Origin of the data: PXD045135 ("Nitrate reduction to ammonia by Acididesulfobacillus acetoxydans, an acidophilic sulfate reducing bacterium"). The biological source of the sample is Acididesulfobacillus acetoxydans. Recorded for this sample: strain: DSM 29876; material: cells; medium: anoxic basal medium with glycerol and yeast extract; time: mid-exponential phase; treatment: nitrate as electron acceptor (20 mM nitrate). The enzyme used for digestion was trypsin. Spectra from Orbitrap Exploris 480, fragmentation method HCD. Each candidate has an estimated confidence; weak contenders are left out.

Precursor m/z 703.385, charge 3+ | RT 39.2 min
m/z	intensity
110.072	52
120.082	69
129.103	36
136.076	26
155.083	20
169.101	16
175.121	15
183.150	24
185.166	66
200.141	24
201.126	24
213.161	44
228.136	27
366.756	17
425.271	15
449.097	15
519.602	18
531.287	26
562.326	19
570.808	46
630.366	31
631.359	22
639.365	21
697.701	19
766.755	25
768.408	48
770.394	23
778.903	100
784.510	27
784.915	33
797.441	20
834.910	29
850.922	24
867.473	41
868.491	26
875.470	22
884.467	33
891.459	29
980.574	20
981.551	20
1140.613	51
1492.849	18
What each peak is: 639.365 = y6+, 768.408 = y7+ +E, 867.473 = y8+ +V, 980.574 = y9+ +L, 778.903 = y14++, 213.161 = b2+ +VL, 129.103 = y1-H2O+, 770.394 = y14-NH3++, 875.470 = y16-NH3++, 185.166 = a2+, 697.701 = parent-NH3+++, 110.072 = immonium H, 120.082 = immonium F
Top candidate: VLEPLPNAM(ox)FLVELANGHK
Conf.: fairly confident, 90%
PTMs: oxidation on M9
Molecular formula: C96H154N24O27S
Intensity explained: 44%
Backbone bonds with an ion: 6 of 18
Source protein: Translation initiation factor IF-1 (infA, A0A8S0WLS3)
Position in protein: 13-31
Residues the ladder does not order: V1-L2, E3-L5, P6-F10, L14-K19